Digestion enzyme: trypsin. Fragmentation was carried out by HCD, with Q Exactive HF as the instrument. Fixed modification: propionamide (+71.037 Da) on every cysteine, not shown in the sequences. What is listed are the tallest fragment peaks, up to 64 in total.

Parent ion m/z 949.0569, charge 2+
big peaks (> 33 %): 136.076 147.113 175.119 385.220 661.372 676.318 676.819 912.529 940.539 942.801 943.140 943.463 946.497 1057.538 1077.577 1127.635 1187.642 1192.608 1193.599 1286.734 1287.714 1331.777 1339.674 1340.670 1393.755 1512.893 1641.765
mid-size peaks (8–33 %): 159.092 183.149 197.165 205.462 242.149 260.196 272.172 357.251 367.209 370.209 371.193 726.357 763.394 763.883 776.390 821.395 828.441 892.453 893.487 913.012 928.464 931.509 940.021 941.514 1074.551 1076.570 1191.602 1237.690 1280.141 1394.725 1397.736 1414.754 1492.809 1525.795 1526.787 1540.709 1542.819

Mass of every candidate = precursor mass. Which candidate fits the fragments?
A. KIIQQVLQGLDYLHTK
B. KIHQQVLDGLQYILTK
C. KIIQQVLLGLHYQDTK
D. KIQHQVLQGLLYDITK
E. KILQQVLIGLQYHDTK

Choice A, KIIQQVLQGLDYLHTK. b and y ions that find a matching peak: 11 for A, 1 for B, 6 for C, 1 for D and 6 for E.

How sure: 99%
Ion assignments: y1 (147.113) | y3 (385.220) | y5 (661.372) | y6 (776.390) | y8 (946.497) | y9 (1074.551) | y10 (1187.642) | y11 (1286.734) | y12 (1414.754) | y13 (1542.819) | b13 (1512.893) | y3-H2O (367.209) | y9-NH3 (1057.538) | y12-NH3 (1397.736) | y13-NH3 (1525.795) | y13-NH3^2 (763.394) | precursor-NH3^2 (940.539) | int IQQ (370.209) | imm. Y (136.076) | y13-NH3 isotope (1526.787)